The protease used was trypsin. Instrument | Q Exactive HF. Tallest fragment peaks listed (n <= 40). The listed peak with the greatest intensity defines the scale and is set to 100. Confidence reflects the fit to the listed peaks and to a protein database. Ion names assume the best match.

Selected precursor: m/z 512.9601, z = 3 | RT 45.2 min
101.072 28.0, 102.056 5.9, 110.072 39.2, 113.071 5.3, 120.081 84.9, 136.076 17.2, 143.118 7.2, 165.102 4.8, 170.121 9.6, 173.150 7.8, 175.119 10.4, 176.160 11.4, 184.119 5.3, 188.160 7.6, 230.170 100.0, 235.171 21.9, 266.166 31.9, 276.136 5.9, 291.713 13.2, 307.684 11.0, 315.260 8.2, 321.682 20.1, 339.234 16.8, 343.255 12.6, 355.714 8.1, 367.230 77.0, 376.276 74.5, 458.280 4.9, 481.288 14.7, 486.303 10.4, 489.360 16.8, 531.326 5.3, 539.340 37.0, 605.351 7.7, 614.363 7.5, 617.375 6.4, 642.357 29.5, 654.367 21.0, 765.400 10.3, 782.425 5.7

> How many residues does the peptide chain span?
Length: 8 residues.

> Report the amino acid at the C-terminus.
Lysine [K].

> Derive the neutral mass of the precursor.
1535.858 Da, from (m/z − 1.00728) × 3.

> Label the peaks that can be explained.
{"101.072": "Q immonium", "110.072": "H immonium", "120.081": "F immonium", "136.076": "Y immonium", "184.119": "b1++", "230.170": "whole tag", "276.136": "int FQ", "321.682": "b3++", "339.234": "a1", "367.230": "b1", "376.276": "y1", "486.303": "a2", "539.340": "y2", "614.363": "a3", "642.357": "b3", "654.367": "y3", "765.400": "y4-NH3", "782.425": "y4"}

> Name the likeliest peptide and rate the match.
1) [+229.1629]-HFQLQDYK[+229.1629] [99%]

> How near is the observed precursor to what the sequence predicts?
The calculated m/z equals 512.9573; accordingly, the error equals +5.4 ppm.

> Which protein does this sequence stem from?
Protein unc-45 homolog B (Unc45b, Q8CGY6), residues 16 to 23.

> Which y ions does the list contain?
y1, y2, y3 and y4.